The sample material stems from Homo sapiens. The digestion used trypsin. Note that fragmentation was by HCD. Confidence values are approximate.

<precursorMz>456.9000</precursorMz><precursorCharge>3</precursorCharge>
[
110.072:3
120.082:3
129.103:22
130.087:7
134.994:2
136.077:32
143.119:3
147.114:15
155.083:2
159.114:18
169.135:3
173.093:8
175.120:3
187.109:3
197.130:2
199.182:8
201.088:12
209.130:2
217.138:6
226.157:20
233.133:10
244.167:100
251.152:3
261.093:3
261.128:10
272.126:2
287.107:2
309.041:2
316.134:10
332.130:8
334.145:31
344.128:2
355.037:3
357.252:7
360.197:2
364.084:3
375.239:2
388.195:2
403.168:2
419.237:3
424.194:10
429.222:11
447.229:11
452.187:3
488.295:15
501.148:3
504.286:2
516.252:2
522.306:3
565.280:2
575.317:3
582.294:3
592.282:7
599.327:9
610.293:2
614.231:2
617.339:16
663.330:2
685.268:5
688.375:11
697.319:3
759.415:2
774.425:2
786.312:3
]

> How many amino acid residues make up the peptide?
Number of residues: 12.

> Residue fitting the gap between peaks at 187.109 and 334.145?
Subtraction gives 147.036, which matches the residue mass of methionine (M) with oxidation (147.035).

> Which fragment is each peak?
147.11 -> y1 +K; 244.17 -> y2 +P; 357.25 -> y3 +I; 488.30 -> y4 +M; 617.34 -> y5 +E; 688.38 -> y6 +A; 759.42 -> y7 +A; 187.11 -> b2 +SV; 334.15 -> b3 +M(ox); 447.23 -> b4 +L; 610.29 -> b5 +Y; 129.10 -> y1-H2O; 130.09 -> y1-NH3; 226.16 -> y2-H2O; 599.33 -> y5-H2O; 316.13 -> b3-H2O; 429.22 -> b4-H2O; 592.28 -> b5-H2O; 663.33 -> b6-H2O; 159.11 -> a2; 419.24 -> a4; 173.09 -> internal-AE-CO; 201.09 -> internal-AE; 233.13 -> internal-M(ox)L-CO; 261.09 -> internal-EM; 261.13 -> internal-M(ox)L; 272.13 -> internal-AAE; 332.13 -> internal-AEM; 360.20 -> internal-VM(ox)L; 403.17 -> internal-AAEM; 424.19 -> internal-M(ox)LY; 136.08 -> Y immonium

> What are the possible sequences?
SVM(ox)LYAAEMIPK
Estimated probability: 90%
Other contenders: none

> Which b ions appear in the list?
b2, b3, b4 and b5.

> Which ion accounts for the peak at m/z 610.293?
The peak at m/z 610.293 comes from b5, that is, the first 5 residues (SVMLY), charge 1+.

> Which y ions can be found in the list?
y1, y2, y3, y4, y5, y6 and y7.